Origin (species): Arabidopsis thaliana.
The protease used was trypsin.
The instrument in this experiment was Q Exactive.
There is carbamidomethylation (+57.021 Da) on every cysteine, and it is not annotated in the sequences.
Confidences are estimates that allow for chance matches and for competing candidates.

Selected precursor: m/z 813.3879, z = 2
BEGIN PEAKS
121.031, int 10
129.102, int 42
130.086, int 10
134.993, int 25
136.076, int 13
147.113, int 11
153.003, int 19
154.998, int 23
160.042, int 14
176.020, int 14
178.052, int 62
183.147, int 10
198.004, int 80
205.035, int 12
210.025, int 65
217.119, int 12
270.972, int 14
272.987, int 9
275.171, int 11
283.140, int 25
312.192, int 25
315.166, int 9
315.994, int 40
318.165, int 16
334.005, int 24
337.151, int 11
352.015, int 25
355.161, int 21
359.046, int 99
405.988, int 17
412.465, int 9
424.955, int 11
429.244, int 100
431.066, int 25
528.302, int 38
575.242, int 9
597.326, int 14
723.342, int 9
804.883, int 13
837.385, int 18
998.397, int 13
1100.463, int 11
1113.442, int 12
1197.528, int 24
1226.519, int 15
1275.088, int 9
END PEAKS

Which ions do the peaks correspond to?
  147.113 y1 +K
  275.171 y2 +Q
  429.244 y4 +PG
  723.342 y6 +YM
  837.385 y7 +N
  315.166 b3 +KGE
  575.242 b5 +EM
  1197.528 b10
  129.102 y1-H2O
  130.086 y1-NH3
  804.883 precursor-NH3^2+
  283.140 PGQ internal
  136.076 imm Y

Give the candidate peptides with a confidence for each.
KGEEMTINYMPGQK - 0.99

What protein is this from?
Protein PLASTID TRANSCRIPTIONALLY ACTIVE 14 (PTAC14, Q84JF5), residues 316 to 329 (not unique: other genes encoding it, 3).

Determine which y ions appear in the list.
y1, y2, y4, y6 and y7.